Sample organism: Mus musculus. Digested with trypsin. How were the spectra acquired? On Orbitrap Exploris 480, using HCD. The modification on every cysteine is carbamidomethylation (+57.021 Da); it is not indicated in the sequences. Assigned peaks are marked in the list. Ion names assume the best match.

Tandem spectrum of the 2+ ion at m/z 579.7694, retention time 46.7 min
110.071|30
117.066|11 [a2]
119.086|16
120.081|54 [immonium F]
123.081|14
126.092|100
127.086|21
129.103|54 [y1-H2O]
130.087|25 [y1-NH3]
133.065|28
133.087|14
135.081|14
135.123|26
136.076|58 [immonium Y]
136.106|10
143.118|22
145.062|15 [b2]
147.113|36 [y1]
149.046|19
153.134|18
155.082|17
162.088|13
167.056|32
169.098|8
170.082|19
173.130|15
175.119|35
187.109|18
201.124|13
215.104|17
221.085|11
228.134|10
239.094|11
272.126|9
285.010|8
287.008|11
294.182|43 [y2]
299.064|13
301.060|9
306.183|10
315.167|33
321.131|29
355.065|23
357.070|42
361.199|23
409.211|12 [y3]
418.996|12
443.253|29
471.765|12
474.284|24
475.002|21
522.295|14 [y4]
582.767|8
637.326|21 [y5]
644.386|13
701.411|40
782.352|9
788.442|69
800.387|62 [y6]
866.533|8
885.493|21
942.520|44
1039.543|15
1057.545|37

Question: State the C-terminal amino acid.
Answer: Lysine (K)

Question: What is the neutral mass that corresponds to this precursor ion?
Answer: 1157.524 Da [(m/z − 1.00728) × 2].

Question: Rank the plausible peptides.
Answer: SGK(+86.00)YDLDFK - high

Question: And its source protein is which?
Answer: Alpha-enolase (Eno1, P17182), residues 254 to 262.

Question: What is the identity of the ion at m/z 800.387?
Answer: m/z 800.387, ion y6, the last 6 residues (YDLDFK), charge 1+.

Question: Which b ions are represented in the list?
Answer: b2.